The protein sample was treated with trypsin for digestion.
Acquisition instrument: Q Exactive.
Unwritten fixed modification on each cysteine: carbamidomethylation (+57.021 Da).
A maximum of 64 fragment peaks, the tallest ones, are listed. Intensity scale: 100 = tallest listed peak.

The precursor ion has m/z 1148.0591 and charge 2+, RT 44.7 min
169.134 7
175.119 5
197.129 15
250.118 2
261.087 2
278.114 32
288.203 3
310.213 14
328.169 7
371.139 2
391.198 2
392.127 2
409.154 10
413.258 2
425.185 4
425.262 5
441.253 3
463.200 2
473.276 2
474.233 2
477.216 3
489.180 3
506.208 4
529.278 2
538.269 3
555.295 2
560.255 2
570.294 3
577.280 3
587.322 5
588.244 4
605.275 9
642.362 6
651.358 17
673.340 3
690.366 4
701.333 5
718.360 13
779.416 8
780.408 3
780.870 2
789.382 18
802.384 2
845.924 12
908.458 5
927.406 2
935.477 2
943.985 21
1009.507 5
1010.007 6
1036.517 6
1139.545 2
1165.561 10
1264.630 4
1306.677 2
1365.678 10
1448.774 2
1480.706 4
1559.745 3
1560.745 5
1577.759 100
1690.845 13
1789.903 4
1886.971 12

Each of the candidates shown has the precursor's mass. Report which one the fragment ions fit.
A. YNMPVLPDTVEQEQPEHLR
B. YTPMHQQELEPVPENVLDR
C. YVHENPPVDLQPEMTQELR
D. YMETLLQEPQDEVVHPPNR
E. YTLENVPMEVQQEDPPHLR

YNMPVLPDTVEQEQPEHLR, candidate A.

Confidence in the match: 0.99
Annotation:
y1 175.119
y2 288.203
y3 425.262
y5 651.358
y6 779.416
y7 908.458
y8 1036.517
y9 1165.561
y10 1264.630
y11 1365.678
y12 1480.706
y13 1577.759
y13++ 789.382
y14 1690.845
y14++ 845.924
y15 1789.903
y16 1886.971
y16++ 943.985
y17++ 1009.507
b2 278.114
b3 409.154
b4 506.208
b5 605.275
b6 718.360
y13-H2O 1559.745
y13-NH3++ 780.870
y16-NH3++ 935.477
b2-NH3 261.087
b3-NH3 392.127
b4-NH3 489.180
b5-NH3 588.244
b6-NH3 701.333
a2 250.118
a5 577.280
a6 690.366
prec-NH3++ 1139.545
int(PV-CO) 169.134
int(PV) 197.129
int(PVL) 310.213
int(MPV) 328.169
int(MPVL) 441.253
y6 isotope 780.408
y17++ isotope 1010.007
y13-H2O isotope 1560.745